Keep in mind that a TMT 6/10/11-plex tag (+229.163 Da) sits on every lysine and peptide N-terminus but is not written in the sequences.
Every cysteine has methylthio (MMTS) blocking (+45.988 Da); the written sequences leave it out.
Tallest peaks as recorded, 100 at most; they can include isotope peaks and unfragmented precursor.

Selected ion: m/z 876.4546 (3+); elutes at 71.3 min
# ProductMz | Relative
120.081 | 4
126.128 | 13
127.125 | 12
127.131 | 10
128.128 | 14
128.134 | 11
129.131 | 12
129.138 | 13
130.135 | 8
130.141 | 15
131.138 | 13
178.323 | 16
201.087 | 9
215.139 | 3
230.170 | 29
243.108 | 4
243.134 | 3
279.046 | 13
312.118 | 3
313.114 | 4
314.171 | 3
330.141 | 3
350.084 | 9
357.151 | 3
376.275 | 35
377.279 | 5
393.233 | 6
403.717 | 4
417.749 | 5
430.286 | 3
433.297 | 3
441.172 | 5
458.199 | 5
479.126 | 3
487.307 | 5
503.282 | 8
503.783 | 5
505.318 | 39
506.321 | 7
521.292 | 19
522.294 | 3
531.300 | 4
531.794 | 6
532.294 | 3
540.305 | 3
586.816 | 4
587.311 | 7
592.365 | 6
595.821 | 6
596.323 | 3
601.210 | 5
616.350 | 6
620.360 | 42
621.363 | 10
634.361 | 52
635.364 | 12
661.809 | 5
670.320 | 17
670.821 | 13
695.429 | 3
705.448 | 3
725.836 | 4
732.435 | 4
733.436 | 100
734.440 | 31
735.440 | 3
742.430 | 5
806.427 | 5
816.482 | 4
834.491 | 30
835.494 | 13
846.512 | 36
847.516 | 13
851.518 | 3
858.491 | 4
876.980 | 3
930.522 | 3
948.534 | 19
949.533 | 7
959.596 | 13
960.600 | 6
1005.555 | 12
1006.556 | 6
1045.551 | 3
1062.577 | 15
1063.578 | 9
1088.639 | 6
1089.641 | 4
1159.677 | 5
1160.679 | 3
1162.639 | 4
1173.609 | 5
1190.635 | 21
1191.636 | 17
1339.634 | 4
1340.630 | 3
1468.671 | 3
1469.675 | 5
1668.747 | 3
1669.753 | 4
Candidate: YQVITNGGQCEAELIVEEK
Probability correct: 0.99
Modifications: only the fixed ones
Elemental formula: C108[13C]8H189N25[15N]2O37S2
Theoretical neutral mass: 2626.3388 Da
Intensity explained: 71%
Backbone bonds with an ion: 16 of 18
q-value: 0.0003
Measured neutral mass: 2626.342 Da
Order not fixed by the main ion series: I4-T5, I15-V16
Annotation: 126.128 tag reporter, 127.125 tag reporter, 127.131 tag reporter, 128.128 tag reporter, 128.134 tag reporter, 129.131 tag reporter, 129.138 tag reporter, 130.135 tag reporter, 130.141 tag reporter, 131.138 tag reporter, 201.087 int. EA, 215.139 int. IT, 230.170 whole tag, 243.108 int. GGQ, 243.134 int. EL, 279.046 int. CE, 314.171 int. AEL, 330.141 int. TNGG, 350.084 int. CEA, 357.151 int. NGGQ, 376.275 y1, 377.279 y1 M+1, 393.233 b1, 479.126 int. CEAE, 487.307 y2-H2O, 503.282 b2-H2O, 505.318 y2, 506.321 y2 M+1, 521.292 b2, 522.294 b2 M+1, 592.365 a3, 616.350 y3-H2O, 620.360 b3, 621.363 b3 M+1, 634.361 y3, 635.364 y3 M+1, 816.482 b5-H2O, 834.491 b5, 835.494 b5 M+1, 846.512 y5, 847.516 y5 M+1, 930.522 b6-H2O, 948.534 b6, 949.533 b6 M+1, 959.596 y6, 960.600 y6 M+1, 1005.555 b7, 1006.556 b7 M+1, 1045.551 b8-NH3, 1062.577 b8, 1063.578 b8 M+1, 1088.639 y7, 1089.641 y7 M+1, 1159.677 y8, 1160.679 y8 M+1, 1162.639 a9, 1173.609 b9-NH3, 1190.635 b9, 1191.636 b9 M+1, 1339.634 b10, 1340.630 b10 M+1, 1468.671 b11, 1469.675 b11 M+1, 1668.747 b13, 1669.753 b13 M+1

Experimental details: The material is from Mus musculus. Conditions of this sample: strain: C57BL/6J; material: quadriceps muscle; extract: TiO2 phosphopeptide enrichment (acetyl-lysine flow-through); sex: female; mixed groups: young, aged, aged + Corylin, pooled reference. Enzyme: trypsin. The instrument was Orbitrap Fusion Lumos.